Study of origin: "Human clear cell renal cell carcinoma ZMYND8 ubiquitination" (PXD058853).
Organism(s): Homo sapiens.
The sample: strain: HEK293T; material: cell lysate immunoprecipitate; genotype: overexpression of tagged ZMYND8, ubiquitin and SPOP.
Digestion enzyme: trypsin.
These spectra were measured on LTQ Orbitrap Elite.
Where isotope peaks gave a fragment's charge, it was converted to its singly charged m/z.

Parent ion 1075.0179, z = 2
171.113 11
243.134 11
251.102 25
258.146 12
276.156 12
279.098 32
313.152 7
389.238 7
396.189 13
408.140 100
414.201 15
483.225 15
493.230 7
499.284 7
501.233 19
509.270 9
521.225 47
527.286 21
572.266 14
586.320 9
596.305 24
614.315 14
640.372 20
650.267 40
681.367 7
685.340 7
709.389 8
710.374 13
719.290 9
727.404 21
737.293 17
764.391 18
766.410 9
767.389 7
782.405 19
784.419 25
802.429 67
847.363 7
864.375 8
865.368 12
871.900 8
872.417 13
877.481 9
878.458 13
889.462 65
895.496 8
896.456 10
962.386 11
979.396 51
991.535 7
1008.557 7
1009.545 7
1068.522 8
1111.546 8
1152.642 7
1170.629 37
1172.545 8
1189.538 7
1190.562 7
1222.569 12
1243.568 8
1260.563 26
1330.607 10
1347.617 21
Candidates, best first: {"DYEIESQNPLASPTNTLLGS": "99%"}
PTMs: none
Chemical formula: C92H145N23O36
Error: -0.5 ppm
Explained intensity: 65%
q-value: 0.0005
From protein: FMR1-interacting protein NUFIP2 (NUFIP2, Q7Z417)
Order taken from the database: D1-Y2, P9-L10, P13-T16, L18-S20
Identified fragments:
171.113 11 int(LG)
243.134 11 int(EI)
251.102 25 a2
258.146 12 y3-H2O
276.156 12 y3
279.098 32 b2
313.152 7 int(PTN)
389.238 7 y4
396.189 13 n/a
408.140 100 b3
414.201 15 int(PTNT)
483.225 15 n/a
493.230 7 a4
499.284 7 n/a
501.233 19 n/a
509.270 9 n/a
521.225 47 b4
527.286 21 int(PTNTL)
572.266 14 n/a
586.320 9 y6-H2O
596.305 24 n/a
614.315 14 n/a
640.372 20 n/a
650.267 40 b5
681.367 7 n/a
685.340 7 n/a
709.389 8 n/a
710.374 13 n/a
719.290 9 b6-H2O
727.404 21 n/a
737.293 17 b6
764.391 18 n/a
766.410 9 n/a
767.389 7 n/a
782.405 19 n/a
784.419 25 y8-H2O
802.429 67 y8
847.363 7 b7-H2O
864.375 8 n/a
865.368 12 b7
871.900 8 n/a
872.417 13 n/a
877.481 9 n/a
878.458 13 n/a
889.462 65 y9
895.496 8 n/a
896.456 10 n/a
962.386 11 b8-NH3
979.396 51 b8
991.535 7 n/a
1008.557 7 n/a
1009.545 7 n/a
1068.522 8 n/a
1111.546 8 n/a
1152.642 7 y12-H2O
1170.629 37 y12
1172.545 8 n/a
1189.538 7 b10
1190.562 7 n/a
1222.569 12 n/a
1243.568 8 b11-NH3
1260.563 26 b11
1330.607 10 n/a
1347.617 21 b12